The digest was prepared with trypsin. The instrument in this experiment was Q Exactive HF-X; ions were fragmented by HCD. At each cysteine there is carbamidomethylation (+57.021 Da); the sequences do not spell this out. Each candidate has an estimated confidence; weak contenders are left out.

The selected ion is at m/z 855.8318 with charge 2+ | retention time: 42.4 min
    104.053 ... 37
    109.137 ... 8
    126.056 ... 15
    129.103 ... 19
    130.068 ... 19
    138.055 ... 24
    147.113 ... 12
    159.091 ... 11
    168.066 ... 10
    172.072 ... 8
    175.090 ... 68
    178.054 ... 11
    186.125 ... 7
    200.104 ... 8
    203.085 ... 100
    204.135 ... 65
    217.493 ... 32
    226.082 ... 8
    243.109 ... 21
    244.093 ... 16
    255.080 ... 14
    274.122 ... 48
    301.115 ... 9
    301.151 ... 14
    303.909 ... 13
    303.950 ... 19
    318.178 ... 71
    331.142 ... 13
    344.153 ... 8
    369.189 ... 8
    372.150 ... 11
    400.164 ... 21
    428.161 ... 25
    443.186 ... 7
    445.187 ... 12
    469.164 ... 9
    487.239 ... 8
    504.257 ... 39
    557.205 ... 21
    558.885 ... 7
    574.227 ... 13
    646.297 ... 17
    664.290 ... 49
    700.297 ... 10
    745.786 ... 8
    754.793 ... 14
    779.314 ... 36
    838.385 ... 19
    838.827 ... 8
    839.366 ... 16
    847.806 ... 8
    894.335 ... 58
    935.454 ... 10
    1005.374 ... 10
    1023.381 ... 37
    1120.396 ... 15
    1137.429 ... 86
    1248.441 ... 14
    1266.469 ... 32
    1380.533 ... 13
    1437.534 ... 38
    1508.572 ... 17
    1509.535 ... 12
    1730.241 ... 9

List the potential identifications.
MAAGNENEDDCWNGK
Confidence in the match: high, 99%
Next best: none found

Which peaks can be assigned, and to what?
b2	203.09
y9	1137.43
y3	318.18
a2	175.09
y2	204.14
y7	894.34
y5	664.29
b3	274.12
y4	504.26
y12	1437.53
immonium M	104.05
y8	1023.38
y6	779.31
y10	1266.47
b5-NH3	428.16
int AGN	243.11
b6-NH3	557.21
y1-H2O	129.10
y13	1508.57
int NE	244.09
y9-NH3	1120.40
y3-NH3	301.15
y13++	754.79
b4	331.14
b6	574.23
b5	445.19
y1	147.11
int AGNE	372.15
immonium W	159.09
y8-H2O	1005.37
int GNE	301.12
int GN	172.07
y13-H2O++	745.79
int AAG	200.10
int NE-H2O	226.08
y2-H2O	186.13

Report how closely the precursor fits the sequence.
The m/z calculates to 855.8278, so the error is +4.7 ppm.

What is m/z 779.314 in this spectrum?
mz=779.314; ion=y6; description=the last 6 residues (DCWNGK), charge 1+

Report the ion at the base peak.
m/z 203.085 = b2; the first 2 residues (MA), charge 1+.

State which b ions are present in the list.
b2, b3, b4, b5 and b6.